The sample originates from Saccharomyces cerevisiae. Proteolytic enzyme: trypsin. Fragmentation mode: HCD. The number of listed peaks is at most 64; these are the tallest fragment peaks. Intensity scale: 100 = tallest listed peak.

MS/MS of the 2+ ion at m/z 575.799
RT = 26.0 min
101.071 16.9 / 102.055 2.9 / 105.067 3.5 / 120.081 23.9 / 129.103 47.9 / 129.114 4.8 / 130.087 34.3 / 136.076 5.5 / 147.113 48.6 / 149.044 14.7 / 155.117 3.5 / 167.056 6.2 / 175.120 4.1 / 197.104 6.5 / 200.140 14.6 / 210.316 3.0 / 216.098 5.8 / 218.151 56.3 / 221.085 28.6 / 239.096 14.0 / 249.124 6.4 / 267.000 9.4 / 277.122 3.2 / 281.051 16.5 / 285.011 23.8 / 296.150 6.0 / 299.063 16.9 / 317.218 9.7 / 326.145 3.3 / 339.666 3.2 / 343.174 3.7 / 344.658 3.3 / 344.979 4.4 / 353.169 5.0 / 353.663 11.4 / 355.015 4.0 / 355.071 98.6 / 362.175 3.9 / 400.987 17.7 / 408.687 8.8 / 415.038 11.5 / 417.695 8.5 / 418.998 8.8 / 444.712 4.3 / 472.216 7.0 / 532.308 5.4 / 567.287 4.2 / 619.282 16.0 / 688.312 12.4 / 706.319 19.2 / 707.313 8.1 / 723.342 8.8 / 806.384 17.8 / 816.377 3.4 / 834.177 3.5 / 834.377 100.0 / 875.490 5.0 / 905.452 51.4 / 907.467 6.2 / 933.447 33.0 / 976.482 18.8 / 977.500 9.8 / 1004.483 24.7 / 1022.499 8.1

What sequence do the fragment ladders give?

Charge 2+ and m/z 575.799 put the neutral mass of the precursor at 1149.583 Da.

Reading the y ions from the C-terminus, with water plus a proton (19.018) as the start:
y1 147.113: +128.095 = K
y2 218.151: +71.038 = A
y3 317.218: +99.067 = V
y5 532.308: +215.090 = a gap that fits N + T, or Q + S (order open)
From the last y ion to the whole peptide (MH+): 618.28 = an unassigned stretch

Series: b; read from: N-terminus; start: a proton (1.007):
b? 343.174: +342.167 = a gap that fits R + W (order open)
b? 472.216: +129.042 = E
b? 619.282: +147.066 = F
b? 706.319: +87.037 = S
b? 834.377: +128.058 = Q
b? 933.447: +99.070 = V
b? 1004.483: +71.036 = A
From the final b ion to the full peptide (MH+, water subtracted): 128.10 = K

The steps fix <342.167>EFSQVAK, where a mass stands for residues that they leave open.

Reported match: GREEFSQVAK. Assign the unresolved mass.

Gap 342.167 -> GRE (342.165)
Its calculated mass is 1149.578 Da, and the precursor gives 1149.583.

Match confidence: 0.99
Ion assignments:
101.071: Q immonium
102.055: E immonium
120.081: F immonium
129.103: y1-18
129.114: R immonium
130.087: y1-17
147.113: y1
197.104: b2-17
200.140: y2-18
216.098: internal SQ
218.151: y2
249.124: internal EF-28
277.122: internal EF
317.218: y3
326.145: b3-17
343.174: b3
344.658: b6-18^2
353.663: b6^2
408.687: b7-18^2
417.695: b7^2
472.216: b4
532.308: y5
567.287: p-17^2
619.282: b5
688.312: b6-18
706.319: b6
806.384: a7
834.377: b7
905.452: a8
933.447: b8
976.482: a9
1004.483: b9